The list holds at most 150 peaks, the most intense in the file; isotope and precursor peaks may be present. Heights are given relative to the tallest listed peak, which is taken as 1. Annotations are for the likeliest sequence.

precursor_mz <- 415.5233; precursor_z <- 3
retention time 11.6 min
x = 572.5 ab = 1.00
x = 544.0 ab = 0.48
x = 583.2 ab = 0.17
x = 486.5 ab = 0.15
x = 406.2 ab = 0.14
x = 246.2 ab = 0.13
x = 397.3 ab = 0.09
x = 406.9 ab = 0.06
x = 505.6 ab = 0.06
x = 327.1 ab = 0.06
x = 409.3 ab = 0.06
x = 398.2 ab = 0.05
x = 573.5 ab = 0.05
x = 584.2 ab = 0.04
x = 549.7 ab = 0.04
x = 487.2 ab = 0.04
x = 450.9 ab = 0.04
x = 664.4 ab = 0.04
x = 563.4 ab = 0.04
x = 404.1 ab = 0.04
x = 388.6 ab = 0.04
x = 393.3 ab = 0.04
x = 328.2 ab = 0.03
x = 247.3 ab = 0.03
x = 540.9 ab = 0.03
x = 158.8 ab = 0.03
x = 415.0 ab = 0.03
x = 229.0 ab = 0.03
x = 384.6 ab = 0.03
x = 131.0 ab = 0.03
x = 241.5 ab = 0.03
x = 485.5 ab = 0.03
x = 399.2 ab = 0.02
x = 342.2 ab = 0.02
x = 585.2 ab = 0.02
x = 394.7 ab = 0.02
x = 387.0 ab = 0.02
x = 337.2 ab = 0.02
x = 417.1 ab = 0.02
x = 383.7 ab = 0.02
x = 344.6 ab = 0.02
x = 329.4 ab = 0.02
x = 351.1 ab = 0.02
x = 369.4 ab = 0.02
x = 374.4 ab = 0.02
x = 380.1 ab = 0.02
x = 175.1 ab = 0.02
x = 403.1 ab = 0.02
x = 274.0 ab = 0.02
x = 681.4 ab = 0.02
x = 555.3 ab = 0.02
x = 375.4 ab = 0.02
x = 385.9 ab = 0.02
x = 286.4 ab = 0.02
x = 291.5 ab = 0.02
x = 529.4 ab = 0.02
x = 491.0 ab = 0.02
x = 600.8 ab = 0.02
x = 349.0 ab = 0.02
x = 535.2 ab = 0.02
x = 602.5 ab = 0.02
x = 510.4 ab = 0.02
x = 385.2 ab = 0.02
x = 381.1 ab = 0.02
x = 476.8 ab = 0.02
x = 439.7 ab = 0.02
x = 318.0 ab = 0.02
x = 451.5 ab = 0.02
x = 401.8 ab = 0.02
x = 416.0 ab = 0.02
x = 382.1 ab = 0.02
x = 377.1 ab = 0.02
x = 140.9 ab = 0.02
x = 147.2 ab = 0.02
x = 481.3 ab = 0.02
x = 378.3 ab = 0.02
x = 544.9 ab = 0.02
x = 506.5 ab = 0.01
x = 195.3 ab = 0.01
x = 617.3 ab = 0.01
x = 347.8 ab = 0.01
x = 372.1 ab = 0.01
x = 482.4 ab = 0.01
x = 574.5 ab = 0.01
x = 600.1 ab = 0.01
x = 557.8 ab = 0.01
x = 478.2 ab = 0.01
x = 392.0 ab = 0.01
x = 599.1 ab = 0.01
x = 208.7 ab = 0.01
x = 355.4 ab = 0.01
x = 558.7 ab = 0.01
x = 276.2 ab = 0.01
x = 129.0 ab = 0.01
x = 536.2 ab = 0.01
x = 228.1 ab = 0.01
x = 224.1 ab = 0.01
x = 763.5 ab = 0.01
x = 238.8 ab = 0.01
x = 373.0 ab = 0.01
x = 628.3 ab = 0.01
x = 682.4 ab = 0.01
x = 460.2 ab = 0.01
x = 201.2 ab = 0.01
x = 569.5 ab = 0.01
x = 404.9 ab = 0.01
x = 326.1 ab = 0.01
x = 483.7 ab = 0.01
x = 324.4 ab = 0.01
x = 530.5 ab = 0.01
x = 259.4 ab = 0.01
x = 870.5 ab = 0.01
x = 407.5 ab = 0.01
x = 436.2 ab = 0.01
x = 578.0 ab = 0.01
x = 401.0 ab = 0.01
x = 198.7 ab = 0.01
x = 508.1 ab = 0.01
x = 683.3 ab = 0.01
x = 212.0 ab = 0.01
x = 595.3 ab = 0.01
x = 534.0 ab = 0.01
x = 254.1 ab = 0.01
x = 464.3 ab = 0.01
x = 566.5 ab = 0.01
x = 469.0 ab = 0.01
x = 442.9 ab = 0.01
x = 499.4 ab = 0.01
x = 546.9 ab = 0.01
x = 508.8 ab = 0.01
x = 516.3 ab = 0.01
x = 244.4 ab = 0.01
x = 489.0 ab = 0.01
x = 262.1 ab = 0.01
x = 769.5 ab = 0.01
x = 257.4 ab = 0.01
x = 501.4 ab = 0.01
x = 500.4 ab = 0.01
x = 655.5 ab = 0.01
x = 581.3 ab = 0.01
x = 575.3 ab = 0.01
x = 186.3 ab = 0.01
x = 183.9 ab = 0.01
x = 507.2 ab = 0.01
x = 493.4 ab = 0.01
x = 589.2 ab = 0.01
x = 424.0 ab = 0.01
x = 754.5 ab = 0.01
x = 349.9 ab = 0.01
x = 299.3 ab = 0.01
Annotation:
664.4 y5
450.9 y7++ +HV
486.5 y8++ +A
544.0 y9++ +D
572.5 y10++ +G
274.0 b3 +TGD
549.7 b10++
246.2 a3
Suggested sequence: TGDAHVDC[Propionamide]LDK (confidence 99%)
Modifications: propionamide on C8; Elemental formula: C50H81N15O20S; Calculated mass: 1243.5503 Da; Precursor mass error: -1.8 ppm; Bond coverage: 6 of 10; Organism: Eubacterium maltosivorans; Neutral mass: 1243.548 Da

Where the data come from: Source species: Eubacterium maltosivorans. Experimental condition: material: cells; time: late exponential phase. Protease used: trypsin. The peptide ions were fragmented by CID; the mass spectrometer was LTQ Orbitrap. Fragment tolerance: 0.5 m/z.